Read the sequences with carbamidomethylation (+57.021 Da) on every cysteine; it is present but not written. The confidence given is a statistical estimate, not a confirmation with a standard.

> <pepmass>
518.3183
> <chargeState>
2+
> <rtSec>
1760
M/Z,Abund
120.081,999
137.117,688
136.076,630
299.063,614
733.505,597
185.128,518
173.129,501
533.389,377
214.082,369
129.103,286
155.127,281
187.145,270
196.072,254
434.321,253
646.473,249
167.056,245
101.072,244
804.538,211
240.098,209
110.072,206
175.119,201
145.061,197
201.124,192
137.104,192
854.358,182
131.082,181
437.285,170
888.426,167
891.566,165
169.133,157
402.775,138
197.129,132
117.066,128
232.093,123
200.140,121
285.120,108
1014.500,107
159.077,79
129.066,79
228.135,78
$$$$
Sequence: GSSASLVLK[Label:13C(6)15N(2)]R[Label:13C(6)15N(4)] - confident, 99%
Mods: a heavy SILAC label on K9 and a heavy SILAC label on R10 | Molecular formula: C31[13C]12H80N8[15N]6O14 | Calculated monoisotopic mass: 1034.6203 Da | Mass error: +1.7 ppm | Explained intensity: 33% | Bonds covered: 7 of 9 | Observed mass: 1034.622 Da | Residues whose order the peaks leave open: G1-S2, L8-K9
Ion assignments:
117.07  a2
145.06  b2
185.13  y1
214.08  b3-H2O
232.09  b3
285.12  b4-H2O
402.78  y7 2+
434.32  y3
437.29  y8-H2O 2+
533.39  y4
646.47  y5
733.51  y6
804.54  y7
891.57  y8

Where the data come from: The peptides result from digestion with trypsin. Fragmentation was carried out by HCD, with Q Exactive as the instrument.